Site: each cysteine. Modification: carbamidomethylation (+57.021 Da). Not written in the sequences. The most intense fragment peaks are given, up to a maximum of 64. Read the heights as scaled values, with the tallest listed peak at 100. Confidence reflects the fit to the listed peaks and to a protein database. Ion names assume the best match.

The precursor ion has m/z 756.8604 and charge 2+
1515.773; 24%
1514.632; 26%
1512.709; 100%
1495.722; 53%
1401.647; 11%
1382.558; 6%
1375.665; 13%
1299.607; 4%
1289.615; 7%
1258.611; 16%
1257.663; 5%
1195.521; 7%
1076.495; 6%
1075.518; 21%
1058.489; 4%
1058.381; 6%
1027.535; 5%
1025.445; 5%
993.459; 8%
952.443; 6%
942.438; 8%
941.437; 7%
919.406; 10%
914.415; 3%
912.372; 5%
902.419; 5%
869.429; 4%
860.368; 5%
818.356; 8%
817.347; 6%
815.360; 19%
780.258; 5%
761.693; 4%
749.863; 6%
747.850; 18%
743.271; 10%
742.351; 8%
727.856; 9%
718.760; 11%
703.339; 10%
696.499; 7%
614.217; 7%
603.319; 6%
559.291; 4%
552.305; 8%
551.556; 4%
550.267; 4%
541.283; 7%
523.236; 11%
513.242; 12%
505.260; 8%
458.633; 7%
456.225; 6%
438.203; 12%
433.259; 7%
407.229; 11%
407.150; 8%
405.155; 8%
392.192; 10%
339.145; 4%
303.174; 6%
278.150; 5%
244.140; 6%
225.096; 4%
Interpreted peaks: b2 at 225.096 | y2-H2O at 244.140 | b3 at 339.145 | b4 at 438.203 | y4 at 456.225 | precursor-H2O²⁺ at 747.850 | y7 at 815.360 | y9-NH3 at 1058.489 | y9 at 1075.518 | y12 at 1375.665 | precursor at 1512.709
Leading candidate: HSNVLFTEEHGSR (0.99)
Mods: none | Calculated mass: 1511.7117 Da | Intensity explained: 31% | Bonds covered: 6 of 12 | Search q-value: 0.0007

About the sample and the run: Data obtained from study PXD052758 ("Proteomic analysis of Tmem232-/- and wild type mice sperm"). Sampled organism(s): Mus musculus. enzyme=trypsin. Which instrument? timsTOF Pro. Fragment peaks have been charge-reduced to 1+ wherever their charge could be determined.